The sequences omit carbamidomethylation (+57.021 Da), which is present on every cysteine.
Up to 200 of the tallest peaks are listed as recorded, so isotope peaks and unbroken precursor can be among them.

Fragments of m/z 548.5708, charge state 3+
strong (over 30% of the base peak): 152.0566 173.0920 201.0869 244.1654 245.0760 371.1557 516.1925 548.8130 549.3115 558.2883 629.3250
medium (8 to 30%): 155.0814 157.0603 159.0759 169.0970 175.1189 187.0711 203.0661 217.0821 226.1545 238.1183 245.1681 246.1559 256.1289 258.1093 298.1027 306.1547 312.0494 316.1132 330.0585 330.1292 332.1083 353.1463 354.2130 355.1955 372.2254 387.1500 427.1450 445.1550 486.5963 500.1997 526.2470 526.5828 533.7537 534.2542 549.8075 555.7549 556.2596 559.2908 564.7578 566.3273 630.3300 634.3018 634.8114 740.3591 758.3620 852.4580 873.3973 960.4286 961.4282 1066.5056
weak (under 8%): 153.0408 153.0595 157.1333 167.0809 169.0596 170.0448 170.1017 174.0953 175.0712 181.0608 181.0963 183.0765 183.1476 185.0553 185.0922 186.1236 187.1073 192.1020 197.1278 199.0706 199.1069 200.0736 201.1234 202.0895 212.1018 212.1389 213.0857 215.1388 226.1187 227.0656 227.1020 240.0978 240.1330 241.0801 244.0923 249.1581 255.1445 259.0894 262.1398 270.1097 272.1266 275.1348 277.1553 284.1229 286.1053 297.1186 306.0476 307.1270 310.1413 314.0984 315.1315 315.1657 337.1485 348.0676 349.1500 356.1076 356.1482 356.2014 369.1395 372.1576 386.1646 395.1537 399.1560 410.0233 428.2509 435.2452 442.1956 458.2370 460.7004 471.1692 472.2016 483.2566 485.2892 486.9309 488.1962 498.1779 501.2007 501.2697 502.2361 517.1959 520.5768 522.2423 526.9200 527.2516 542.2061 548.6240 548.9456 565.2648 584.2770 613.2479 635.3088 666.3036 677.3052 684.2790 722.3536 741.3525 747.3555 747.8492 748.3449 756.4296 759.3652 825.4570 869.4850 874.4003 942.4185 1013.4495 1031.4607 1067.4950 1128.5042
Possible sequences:
* AEEDAPASDEAGEQPK: almost certain
PTMs: none
Calculated mass: 1642.6958 Da
Mass error: -3.2 ppm
Share of listed intensity explained: 58%
Bond coverage: 13 of 15
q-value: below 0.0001
Protein match: DUF4167 domain-containing protein (SPO2459, Q5LQM9)
Protein positions: 189-204
Taxon: Ruegeria pomeroyi
Neutral mass: 1642.691 Da
Order not shown by the fragments: A1-E2, P15-K16
What each peak is: int(AS) at 159.0759, int(AP) at 169.0970, int(AP) iso1 at 170.1017, a2 at 173.0920, a2 iso1 at 174.0953, int(SD-CO) at 175.0712, b2-H2O at 183.0765, int(SD-H2O) at 185.0553, int(DA) at 187.0711, b2 at 201.0869, b2 iso1 at 202.0895, int(SD) at 203.0661, int(ED-CO) at 217.0821, int(QP) at 226.1187, y2-H2O at 226.1545, int(ED-H2O) at 227.0656, int(PAS-H2O) at 238.1183, int(EQ-H2O) at 240.0978, int(APA) at 240.1330, y2 at 244.1654, int(ED) at 245.0760, y2 iso1 at 245.1681, int(PAS) at 256.1289, int(EQ) at 258.1093, int(DAP) at 284.1229, int(GEQ-H2O) at 297.1186, int(EDA-H2O) at 298.1027, int(SDE-H2O) at 314.0984, int(GEQ) at 315.1315, y6(2+) at 315.1657, int(EDA) at 316.1132, b3 at 330.1292, int(SDE) at 332.1083, y3-H2O at 354.2130, y3-NH3 at 355.1955, y3-NH3 iso1 at 356.2014, int(PASD) at 371.1557, int(PASD) iso1 at 372.1576, y3 at 372.2254, int(AGEQ) at 386.1646, int(EAGE) at 387.1500, b4-H2O at 427.1450, b4 at 445.1550, y9-NH3(2+) at 472.2016, y4-H2O at 483.2566, a5 at 488.1962, b5-H2O at 498.1779, int(PASDE) at 500.1997, int(PASDE) iso1 at 501.2007, y4 at 501.2697, b5 at 516.1925, b5 iso1 at 517.1959, y11-H2O(2+) at 555.7549, y11-H2O(2+) iso1 at 556.2596, y5 at 558.2883, y5 iso1 at 559.2908, y11(2+) at 564.7578, y11(2+) iso1 at 565.2648, b6 at 613.2479, y6 at 629.3250, y6 iso1 at 630.3300, b7 at 684.2790, y7-H2O at 740.3591, y7-NH3 at 741.3525, y7 at 758.3620, y7 iso1 at 759.3652, y8 at 873.3973, y8 iso1 at 874.4003, y9-H2O at 942.4185, y9 at 960.4286, y9 iso1 at 961.4282, y10-H2O at 1013.4495, y10 at 1031.4607, y11 at 1128.5042

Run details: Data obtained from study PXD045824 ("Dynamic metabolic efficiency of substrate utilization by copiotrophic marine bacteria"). The study's record names Alteromonas macleodii and Ruegeria pomeroyi DSS-3. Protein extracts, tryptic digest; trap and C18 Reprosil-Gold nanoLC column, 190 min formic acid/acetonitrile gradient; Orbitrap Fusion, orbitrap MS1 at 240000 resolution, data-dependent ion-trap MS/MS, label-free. Conditions of this sample: strain: DSS-3; material: cells; medium: glucose + acetate. The digest was prepared with trypsin. Analysis was carried out on Orbitrap Fusion.